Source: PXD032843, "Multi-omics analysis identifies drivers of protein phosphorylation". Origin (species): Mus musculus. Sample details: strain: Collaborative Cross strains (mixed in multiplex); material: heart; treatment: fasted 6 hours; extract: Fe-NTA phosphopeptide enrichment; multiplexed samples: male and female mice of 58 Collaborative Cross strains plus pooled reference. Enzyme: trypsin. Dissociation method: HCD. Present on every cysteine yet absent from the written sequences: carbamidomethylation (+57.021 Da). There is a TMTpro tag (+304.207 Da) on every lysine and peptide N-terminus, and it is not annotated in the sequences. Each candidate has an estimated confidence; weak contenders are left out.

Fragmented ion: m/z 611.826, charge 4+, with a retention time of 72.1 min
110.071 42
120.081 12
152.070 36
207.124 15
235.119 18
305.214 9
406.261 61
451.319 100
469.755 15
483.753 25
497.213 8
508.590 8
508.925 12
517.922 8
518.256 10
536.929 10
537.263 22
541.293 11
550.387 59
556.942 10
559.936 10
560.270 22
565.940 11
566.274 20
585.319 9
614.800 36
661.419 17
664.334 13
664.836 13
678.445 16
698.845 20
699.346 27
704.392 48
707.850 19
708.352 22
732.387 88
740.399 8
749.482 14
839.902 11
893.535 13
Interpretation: unassigned
Observed mass: 2443.275 Da